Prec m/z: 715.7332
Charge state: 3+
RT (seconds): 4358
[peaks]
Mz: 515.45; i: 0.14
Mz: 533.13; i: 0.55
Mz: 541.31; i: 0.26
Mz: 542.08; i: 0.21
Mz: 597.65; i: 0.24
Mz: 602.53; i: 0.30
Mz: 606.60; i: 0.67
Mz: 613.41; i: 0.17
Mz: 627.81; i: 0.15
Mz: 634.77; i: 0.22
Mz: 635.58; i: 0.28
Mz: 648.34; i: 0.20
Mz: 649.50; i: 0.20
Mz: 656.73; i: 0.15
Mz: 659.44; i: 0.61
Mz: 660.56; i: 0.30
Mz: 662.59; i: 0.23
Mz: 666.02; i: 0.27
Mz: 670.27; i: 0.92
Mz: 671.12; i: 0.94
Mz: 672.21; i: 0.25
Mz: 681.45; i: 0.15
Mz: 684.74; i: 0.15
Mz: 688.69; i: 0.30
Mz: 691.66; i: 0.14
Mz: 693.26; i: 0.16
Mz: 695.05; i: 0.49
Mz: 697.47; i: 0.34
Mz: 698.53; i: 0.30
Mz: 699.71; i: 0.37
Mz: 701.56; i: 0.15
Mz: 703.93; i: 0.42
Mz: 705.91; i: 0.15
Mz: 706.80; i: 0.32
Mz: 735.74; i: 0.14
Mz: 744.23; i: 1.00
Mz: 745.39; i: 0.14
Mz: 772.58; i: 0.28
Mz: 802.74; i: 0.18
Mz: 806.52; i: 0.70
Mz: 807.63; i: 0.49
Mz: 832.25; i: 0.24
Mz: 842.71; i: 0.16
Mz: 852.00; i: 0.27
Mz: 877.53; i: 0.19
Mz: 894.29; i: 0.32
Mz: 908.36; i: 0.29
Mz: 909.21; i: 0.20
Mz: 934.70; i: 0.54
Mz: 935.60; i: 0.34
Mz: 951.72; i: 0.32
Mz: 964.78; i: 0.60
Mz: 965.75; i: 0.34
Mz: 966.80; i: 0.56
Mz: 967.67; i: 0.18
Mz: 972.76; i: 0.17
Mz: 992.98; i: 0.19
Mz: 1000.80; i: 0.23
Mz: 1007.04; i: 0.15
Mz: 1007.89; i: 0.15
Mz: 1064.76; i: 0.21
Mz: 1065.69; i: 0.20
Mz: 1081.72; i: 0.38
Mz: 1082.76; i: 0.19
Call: NVIRPNISGIM[Oxidation]GAFGSALIAK [0.99]
Molecular formula: C95H161N27O27S | Precursor mass error: +0.1 ppm | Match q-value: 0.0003 | Order not shown by the fragments: N1-V2, I3-R4, P5-I7, S8-G9, G12-A13, A17-L18, A20-K21
Assignments: 515.45 [y(5)] | 533.13 [b(10)²⁺] | 602.53 [y(6)] | 606.60 [b(11)²⁺] | 659.44 [y(7)] | 660.56 [y(7)+i] | 670.27 [y(14)²⁺] | 744.23 [b(14)²⁺] | 772.58 [b(15)²⁺] | 806.52 [y(8)] | 832.25 [y(17)²⁺] | 877.53 [y(9) or b(8)-NH3] | 908.36 [b(18)²⁺] | 934.70 [y(10)] | 935.60 [y(10)+i] | 951.72 [b(9)] | 964.78 [b(19)²⁺] | 966.80 [y(19)²⁺] | 1064.76 [b(10)] | 1081.72 [y(11)] | 1082.76 [y(11)+i]

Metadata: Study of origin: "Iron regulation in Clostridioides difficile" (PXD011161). The biological material was derived from Clostridioides difficile 050-P50-2011. Sample details: material: cells (cytoplasmic proteome); genotype: wild type; treatment: low iron; dose: 0.2 µM iron; time: exponential growth phase; medium: Clostridium difficile minimal medium (CDMM). Proteolysis: trypsin. Peptides were fragmented with CID and the spectra were recorded on LTQ Orbitrap Elite. Fragment m/z values are accurate only to about 0.5.